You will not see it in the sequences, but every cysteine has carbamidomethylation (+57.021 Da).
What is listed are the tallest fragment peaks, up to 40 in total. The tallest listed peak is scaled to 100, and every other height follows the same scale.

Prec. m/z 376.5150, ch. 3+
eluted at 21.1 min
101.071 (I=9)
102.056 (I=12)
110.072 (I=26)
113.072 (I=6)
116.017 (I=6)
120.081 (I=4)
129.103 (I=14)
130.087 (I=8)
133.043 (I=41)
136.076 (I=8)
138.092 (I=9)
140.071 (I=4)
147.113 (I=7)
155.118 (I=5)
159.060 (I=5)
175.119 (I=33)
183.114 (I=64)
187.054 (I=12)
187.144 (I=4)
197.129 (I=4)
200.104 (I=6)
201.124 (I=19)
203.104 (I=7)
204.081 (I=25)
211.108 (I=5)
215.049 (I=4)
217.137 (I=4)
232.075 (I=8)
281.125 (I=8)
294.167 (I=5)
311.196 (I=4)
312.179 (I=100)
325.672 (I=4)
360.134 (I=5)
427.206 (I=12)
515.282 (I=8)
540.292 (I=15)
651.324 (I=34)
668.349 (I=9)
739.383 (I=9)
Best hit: EVCAQLDHR
Estimated confidence: 0.99
Mods: only the fixed ones
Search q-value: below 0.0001
Source protein: 6-carboxy-5,6,7,8-tetrahydropterin synthase (queD, A0A0B7GTC4)
Protein positions: 60-68
Observed mass: 1126.523 Da
Stretches of unproven order: E1-C3
Fragment annotation:
312.18  y2
133.04  Imm-C(cam)
651.32  y5-17
175.12  y1
110.07  Imm-H
204.08  internal-CA-28
201.12  a2
540.29  y4
427.21  y3
102.06  a1
668.35  y5
739.38  y6
101.07  Imm-Q
232.08  internal-CA
200.10  internal-AQ
294.17  y2-18
360.13  internal-CAQ
211.11  b2-18
325.67  y5-18^2

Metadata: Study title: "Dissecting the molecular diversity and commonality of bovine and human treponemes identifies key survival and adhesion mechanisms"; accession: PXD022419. Sample details: material: cell pellet. Protein cleavage by trypsin. The data come from Q Exactive.